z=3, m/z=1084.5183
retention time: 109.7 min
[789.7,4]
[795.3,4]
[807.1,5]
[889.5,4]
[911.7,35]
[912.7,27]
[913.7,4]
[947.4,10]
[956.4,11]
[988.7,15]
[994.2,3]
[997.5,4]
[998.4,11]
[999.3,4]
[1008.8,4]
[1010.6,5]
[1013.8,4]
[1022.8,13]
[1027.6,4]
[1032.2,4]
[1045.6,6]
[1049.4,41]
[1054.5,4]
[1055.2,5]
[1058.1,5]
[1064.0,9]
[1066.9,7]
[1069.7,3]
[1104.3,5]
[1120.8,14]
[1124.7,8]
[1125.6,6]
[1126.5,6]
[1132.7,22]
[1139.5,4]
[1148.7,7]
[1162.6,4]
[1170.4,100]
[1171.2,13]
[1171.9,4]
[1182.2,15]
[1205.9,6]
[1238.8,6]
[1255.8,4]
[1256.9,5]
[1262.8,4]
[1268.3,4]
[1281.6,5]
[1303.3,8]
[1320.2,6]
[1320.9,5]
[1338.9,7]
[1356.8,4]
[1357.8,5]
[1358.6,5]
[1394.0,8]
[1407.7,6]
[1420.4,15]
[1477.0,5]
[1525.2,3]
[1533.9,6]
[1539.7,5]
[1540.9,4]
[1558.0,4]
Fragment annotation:
y16 2+ 807.1
b8 889.5
y28 3+ 947.4
y10 956.4
b9 988.7
y21 2+ 1022.8
b10 1045.6
y23 2+ 1132.7
b22 2+ 1148.7
y24 2+ 1182.2
y25 2+ 1238.8
y26 2+ 1303.3
y28 2+ 1420.4
y30 2+ 1533.9
Plausible peptides: {"(cam)-GANIYAEIVGYGTTGDAYHITAPAPEGEGGSR": 0.65, "another sequence or form": 0.35}
Neutral mass: 3250.533 Da

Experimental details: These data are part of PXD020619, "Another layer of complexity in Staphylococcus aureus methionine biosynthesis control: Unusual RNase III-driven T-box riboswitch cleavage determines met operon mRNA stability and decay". The sample analysed here came from Staphylococcus aureus subsp. aureus str. Newman. The sample: strain: Newman; material: cells; medium: chemically defined medium without methionine; treatment: methionine addition after methionine deprivation; dose: 10 mM methionine; time: 240 min after methionine addition; method: Orbitrap Elite, label-free. The peptides result from digestion with trypsin. Fragmentation: CID. Low-resolution MS/MS; allow 0.5 m/z on fragment masses.